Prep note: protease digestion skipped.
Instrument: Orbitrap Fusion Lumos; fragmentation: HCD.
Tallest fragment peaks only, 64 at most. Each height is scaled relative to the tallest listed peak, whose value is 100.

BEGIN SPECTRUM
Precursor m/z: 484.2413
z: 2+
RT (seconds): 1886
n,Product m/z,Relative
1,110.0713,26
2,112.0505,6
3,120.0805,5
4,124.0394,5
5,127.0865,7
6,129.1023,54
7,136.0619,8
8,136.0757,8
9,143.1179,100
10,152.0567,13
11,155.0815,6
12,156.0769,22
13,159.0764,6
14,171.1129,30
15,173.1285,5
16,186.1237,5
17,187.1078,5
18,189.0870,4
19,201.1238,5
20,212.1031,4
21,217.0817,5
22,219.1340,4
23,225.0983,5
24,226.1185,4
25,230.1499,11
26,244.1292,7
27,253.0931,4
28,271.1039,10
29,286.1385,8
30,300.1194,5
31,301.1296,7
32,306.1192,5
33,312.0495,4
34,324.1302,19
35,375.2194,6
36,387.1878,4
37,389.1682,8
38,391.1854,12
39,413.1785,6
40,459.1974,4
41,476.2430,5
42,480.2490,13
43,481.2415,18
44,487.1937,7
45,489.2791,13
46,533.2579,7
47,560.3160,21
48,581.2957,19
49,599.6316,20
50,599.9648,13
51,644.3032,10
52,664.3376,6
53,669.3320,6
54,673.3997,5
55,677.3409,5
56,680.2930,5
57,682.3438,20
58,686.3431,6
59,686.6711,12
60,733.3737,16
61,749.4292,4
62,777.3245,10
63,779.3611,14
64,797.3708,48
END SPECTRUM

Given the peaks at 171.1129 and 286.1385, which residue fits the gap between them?
The gap is 115.0256, which matches aspartate (D), residue mass 115.0269.

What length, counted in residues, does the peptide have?
The peptide has 9 residues.

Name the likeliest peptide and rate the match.
GLDTTKSM[+15.9949]V
Estimated probability: 98%

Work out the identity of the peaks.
[(143.1179, "a2"), (171.1129, "b2"), (201.1238, "y2-CH4SO"), (286.1385, "b3"), (387.1878, "b4"), (480.2490, "y4"), (581.2957, "y5"), (664.3376, "y6-H2O"), (682.3438, "y6"), (733.3737, "y7-CH4SO"), (779.3611, "y7-H2O"), (797.3708, "y7")]

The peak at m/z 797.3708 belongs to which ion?
m/z: 797.3708 | Ion: y7 | Description: the last 7 residues (DTTKSMV), charge 1+

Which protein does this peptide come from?
Perilipin-4 (PLIN4, Q96Q06), residues 388 to 396.

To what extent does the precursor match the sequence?
Using the theoretical m/z of 484.2419, one obtains an error of -1.2 ppm.

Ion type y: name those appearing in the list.
y4, y5, y6 and y7.